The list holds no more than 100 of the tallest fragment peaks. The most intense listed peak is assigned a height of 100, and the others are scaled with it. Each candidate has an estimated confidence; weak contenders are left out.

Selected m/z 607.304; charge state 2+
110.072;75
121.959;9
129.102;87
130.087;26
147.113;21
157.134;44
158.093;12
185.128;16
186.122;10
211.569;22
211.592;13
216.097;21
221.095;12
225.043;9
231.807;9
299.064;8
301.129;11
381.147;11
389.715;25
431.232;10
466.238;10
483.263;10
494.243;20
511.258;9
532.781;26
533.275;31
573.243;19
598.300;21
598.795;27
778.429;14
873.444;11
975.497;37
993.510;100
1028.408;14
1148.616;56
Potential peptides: {"KGNVEIHTNAM": 0.99}
Calculated mass: 1212.5921 Da
Matched intensity: 49%
Cleavages seen: 5 of 10
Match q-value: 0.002
Protein: Dihydrolipoyl dehydrogenase (pdhD, P21880)
Residues: 230-240
Neutral mass: 1212.593 Da
Stretches of unproven order: K1-G2, N3-I6, T8-N9
Peaks accounted for: 110.072 imm(H), 186.122 b2+, 216.097 TN internal, 221.095 y2+, 389.715 b7++, 431.232 b8-H2O++, 466.238 IHTN internal, 511.258 b5-NH3+, 532.781 b10++, 573.243 y5+, 598.300 precursor-H2O++, 598.795 precursor-NH3++, 778.429 b7+, 975.497 b9-H2O+, 993.510 b9+

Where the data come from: The sample derives from Bacillus subtilis subsp. subtilis str. 168. Enzyme: trypsin. Run on Q Exactive.